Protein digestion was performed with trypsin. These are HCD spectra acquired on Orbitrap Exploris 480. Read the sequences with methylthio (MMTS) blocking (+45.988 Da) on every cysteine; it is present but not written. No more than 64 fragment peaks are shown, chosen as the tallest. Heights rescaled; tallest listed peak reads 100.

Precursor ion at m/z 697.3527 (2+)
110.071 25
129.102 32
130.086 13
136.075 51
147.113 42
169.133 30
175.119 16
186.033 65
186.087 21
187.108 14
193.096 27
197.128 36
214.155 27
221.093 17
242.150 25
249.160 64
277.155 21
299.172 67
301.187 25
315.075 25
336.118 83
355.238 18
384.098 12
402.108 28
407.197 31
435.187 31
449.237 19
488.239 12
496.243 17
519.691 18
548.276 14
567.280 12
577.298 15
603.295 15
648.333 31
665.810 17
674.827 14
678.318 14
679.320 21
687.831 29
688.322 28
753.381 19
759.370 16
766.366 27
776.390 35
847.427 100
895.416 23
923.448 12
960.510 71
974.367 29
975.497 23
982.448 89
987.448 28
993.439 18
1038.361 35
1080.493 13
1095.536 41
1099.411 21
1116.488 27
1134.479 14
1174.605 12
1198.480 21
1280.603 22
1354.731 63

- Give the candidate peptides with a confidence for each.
  - IGQLSEAQAYADK (prob. 99%)

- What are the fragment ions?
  [(147.113, "y1+ +K"), (496.243, "y4+ +YAD"), (567.280, "y5+ +A"), (766.366, "y7+ +AQ"), (895.416, "y8+ +E"), (982.448, "y9+ +S"), (1095.536, "y10+ +L"), (548.276, "y10++"), (1280.603, "y12+ +GQ"), (299.172, "b3+ +IGQ"), (129.102, "y1-H2O+"), (130.086, "y1-NH3+"), (678.318, "y6-NH3+"), (603.295, "y11-H2O++"), (136.075, "immonium Y")]
Probable co-eluting peptide: GYDVIAQAQSGTGK/2 at m/z 697.85, with b2+ 221.093, b3+ 336.118, b4+ 435.187, y5+ 449.237, y6+ 577.298, y7+ 648.333, y8+ 776.390, y9+ 847.427, y10+ 960.510, y12+ 1174.605